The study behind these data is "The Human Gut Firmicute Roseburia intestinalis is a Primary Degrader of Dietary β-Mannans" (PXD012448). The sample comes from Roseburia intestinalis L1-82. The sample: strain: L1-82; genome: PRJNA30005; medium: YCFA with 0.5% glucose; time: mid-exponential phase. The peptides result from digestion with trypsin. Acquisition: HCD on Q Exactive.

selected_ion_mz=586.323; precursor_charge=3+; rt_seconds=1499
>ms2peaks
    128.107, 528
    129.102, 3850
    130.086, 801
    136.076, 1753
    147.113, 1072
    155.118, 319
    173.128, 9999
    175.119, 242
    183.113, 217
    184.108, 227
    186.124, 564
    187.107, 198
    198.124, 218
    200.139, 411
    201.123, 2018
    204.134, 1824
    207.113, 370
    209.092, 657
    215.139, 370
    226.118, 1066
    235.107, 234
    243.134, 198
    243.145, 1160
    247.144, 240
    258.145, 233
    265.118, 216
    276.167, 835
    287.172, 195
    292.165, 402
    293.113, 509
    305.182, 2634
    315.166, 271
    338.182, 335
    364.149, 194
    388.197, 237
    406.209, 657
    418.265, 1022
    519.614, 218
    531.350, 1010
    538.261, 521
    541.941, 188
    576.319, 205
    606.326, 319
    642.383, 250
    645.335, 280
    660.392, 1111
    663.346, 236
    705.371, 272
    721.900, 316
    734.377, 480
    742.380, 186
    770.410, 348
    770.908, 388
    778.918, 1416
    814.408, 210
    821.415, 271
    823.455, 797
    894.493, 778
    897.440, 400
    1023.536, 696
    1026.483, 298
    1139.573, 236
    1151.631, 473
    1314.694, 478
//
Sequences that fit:
1) TVNKYKEAYELLTGK: almost certain
PTMs: none | Molecular formula: C80H129N19O25 | Theoretical neutral mass: 1755.9407 Da | Explained intensity: 82% | Bonds covered: 13 of 14 | Source protein: Phosphoribosylaminoimidazole-succinocarboxamide synthase (purC, C7GDM8) | Organism: Roseburia intestinalis | Neutral mass: 1755.947 Da | Residues whose order the peaks leave open: T1-V2
Peak identities: 129.102 (y1-H2O) | 130.086 (y1-NH3) | 136.076 (immonium Y) | 147.113 (y1) | 173.128 (a2) | 183.113 (b2-H2O) | 186.124 (y2-H2O) | 187.107 (y2-NH3) | 201.123 (b2) | 204.134 (y2) | 207.113 (AY-CO internal) | 215.139 (LT internal) | 235.107 (AY internal) | 243.134 (EL internal) | 243.145 (NK internal) | 258.145 (KE internal) | 265.118 (YE-CO internal) | 287.172 (a3) | 292.165 (KY internal) | 293.113 (YE internal) | 305.182 (y3) | 315.166 (b3) | 364.149 (EAY internal) | 406.209 (NKY internal) | 418.265 (y4) | 519.614 (y13^3) | 531.350 (y5) | 576.319 (y10^2) | 606.326 (b5) | 642.383 (y6-H2O) | 660.392 (y6) | 721.900 (y12^2) | 770.410 (y13-NH3^2) | 770.908 (y13-NH3^2 M+1) | 778.918 (y13^2) | 823.455 (y7) | 894.493 (y8) | 1023.536 (y9) | 1151.631 (y10) | 1314.694 (y11)